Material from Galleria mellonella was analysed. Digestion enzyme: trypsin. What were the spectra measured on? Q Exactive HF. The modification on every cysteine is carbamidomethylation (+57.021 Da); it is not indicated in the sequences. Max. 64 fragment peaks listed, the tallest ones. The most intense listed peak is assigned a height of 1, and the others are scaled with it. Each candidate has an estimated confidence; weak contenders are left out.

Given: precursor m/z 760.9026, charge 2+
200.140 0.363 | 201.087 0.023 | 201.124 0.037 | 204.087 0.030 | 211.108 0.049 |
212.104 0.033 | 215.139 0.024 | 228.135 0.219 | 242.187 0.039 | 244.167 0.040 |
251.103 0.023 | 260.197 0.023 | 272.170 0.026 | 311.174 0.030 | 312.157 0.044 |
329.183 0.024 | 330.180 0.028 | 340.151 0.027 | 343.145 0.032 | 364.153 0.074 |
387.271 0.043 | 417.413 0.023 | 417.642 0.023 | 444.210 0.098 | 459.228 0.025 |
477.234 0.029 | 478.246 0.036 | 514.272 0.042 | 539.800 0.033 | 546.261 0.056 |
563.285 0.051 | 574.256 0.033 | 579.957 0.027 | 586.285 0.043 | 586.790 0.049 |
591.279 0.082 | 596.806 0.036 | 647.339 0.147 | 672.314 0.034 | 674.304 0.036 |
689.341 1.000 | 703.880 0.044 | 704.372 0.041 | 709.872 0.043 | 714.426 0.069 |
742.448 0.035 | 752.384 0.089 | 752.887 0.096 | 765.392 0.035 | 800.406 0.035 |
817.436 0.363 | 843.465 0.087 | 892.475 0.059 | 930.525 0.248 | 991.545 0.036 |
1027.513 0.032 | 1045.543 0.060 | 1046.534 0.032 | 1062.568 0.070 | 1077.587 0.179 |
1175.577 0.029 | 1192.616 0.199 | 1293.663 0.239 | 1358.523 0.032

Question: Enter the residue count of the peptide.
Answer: The peptide is 13 residues long.

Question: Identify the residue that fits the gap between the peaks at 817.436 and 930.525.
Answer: Difference 113.089, in line with leucine or isoleucine (L/I) (residue mass 113.084).

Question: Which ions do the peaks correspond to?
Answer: [(478.246, "y4"), (689.341, "y6"), (817.436, "y7"), (930.525, "y8"), (1077.587, "y9"), (1192.616, "y10"), (596.806, "y10++"), (1293.663, "y11"), (647.339, "y11++"), (703.880, "y12++"), (228.135, "b2"), (329.183, "b3"), (444.210, "b4"), (591.279, "b5"), (330.180, "y3-NH3"), (672.314, "y6-NH3"), (800.406, "y7-NH3"), (211.108, "b2-NH3"), (311.174, "b3-H2O"), (312.157, "b3-NH3"), (574.256, "b5-NH3"), (200.140, "a2"), (563.285, "a5"), (752.384, "precursor-NH3++"), (212.104, "internal PN"), (215.139, "internal LT"), (242.187, "internal LK"), (343.145, "internal PNM"), (364.153, "internal TDF"), (477.234, "internal LTDF"), (752.887, "precursor-NH3++ M+1")]

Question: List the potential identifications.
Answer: NLTDFLKPNMATR (99%)

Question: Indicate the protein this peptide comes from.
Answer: tyrosinase (Q964D5), residues 654 to 666 (not unique: other genes encoding it, 1).